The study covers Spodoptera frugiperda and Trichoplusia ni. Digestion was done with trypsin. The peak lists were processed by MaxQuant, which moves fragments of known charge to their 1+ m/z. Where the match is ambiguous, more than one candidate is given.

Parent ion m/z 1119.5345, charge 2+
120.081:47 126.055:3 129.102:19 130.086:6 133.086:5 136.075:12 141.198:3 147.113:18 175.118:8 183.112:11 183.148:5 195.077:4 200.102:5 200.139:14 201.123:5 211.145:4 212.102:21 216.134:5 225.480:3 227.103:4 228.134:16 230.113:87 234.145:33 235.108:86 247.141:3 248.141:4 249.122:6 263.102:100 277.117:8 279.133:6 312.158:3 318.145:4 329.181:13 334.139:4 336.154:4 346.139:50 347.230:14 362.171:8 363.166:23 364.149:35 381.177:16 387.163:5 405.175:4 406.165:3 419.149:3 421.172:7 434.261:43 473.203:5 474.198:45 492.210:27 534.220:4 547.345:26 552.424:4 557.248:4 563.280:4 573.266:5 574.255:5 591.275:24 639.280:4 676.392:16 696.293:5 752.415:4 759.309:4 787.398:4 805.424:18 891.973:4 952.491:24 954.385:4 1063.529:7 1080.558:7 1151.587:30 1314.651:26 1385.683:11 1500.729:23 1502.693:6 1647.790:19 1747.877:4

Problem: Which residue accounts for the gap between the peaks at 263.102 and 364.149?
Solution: gap=101.047; residue=threonine (T); residue mass=101.048

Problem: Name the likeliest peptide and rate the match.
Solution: {"DFTQVFDAYAQFEELSLSK": "almost certain"}

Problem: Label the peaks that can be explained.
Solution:
* 147.113 = y1
* 234.145 = y2
* 347.230 = y3
* 434.261 = y4
* 547.345 = y5
* 676.392 = y6
* 805.424 = y7
* 952.491 = y8
* 1080.558 = y9
* 1151.587 = y10
* 1314.651 = y11
* 1385.683 = y12
* 1500.729 = y13
* 1647.790 = y14
* 263.102 = b2
* 364.149 = b3
* 492.210 = b4
* 591.275 = b5
* 129.102 = y1-H2O
* 130.086 = y1-NH3
* 216.134 = y2-H2O
* 1063.529 = y9-NH3
* 346.139 = b3-H2O
* 474.198 = b4-H2O
* 573.266 = b5-H2O
* 574.255 = b5-NH3
* 235.108 = a2
* 336.154 = a3
* 563.280 = a5
* 183.112 = internal LS-H2O
* 200.102 = internal AQ
* 200.139 = internal QV-CO
* 201.123 = internal LS
* 212.102 = internal TQ-H2O
* 228.134 = internal QV
* 230.113 = internal TQ
* 249.122 = internal FT
* 277.117 = internal FE
* 329.181 = internal TQV
* 334.139 = internal FDA
* 362.171 = internal VFD
* 363.166 = internal YAQ
* 387.163 = internal QFE-H2O
* 405.175 = internal QFE
* 421.172 = internal DAYA
* 534.220 = internal QFEE
* 120.081 = immonium F
* 136.075 = immonium Y

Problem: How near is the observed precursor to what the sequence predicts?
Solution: The expected m/z is 1119.5337, making the error +0.7 ppm.